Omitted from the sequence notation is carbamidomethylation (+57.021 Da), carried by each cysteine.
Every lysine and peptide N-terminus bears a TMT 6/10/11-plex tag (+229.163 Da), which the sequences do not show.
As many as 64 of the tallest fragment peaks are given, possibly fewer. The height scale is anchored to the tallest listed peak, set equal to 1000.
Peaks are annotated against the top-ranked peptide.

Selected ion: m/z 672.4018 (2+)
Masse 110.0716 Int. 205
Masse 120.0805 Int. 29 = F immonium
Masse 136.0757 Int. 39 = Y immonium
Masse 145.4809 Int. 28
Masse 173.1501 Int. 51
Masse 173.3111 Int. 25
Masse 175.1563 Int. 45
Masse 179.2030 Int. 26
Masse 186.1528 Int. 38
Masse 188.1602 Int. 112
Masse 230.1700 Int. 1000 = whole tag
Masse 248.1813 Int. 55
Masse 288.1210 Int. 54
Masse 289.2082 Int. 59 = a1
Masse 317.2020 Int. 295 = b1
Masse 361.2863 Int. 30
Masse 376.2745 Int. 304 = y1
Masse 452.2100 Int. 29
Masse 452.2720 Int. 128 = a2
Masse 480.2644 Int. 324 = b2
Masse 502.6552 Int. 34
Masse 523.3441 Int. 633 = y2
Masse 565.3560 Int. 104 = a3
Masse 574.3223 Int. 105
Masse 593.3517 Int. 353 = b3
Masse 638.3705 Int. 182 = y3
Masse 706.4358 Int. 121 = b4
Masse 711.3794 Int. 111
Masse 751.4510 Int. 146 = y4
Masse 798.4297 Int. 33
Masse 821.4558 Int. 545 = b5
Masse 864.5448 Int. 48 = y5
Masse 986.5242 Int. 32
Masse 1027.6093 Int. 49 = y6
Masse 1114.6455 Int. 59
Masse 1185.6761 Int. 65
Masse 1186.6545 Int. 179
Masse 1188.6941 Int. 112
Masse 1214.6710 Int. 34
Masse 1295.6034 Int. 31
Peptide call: SYLLDFK - 0.99
Modified residues: only the fixed ones
Calculated mass: 1342.7902 Da
Error: -0.9 ppm
Explained intensity: 74%
Cleavages seen: 6 of 6
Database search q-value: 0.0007
Organism: Homo sapiens
Order taken from the database: none

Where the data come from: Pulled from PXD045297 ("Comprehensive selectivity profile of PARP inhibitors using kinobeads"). Material from Homo sapiens was analysed. Kinobeads competition pull-down with PARP inhibitors (olaparib, talazoparib, niraparib) in a lysate mix of human cell lines and placenta, in a 9-point dose-response with TMT quantification. The aim is to find kinase off-targets of each inhibitor. Recorded for this sample: material: lysate mix of HEK293, K-562, HepG2 cells and placenta; method: kinobeads pull-down, TMT labelled. The protease used was trypsin.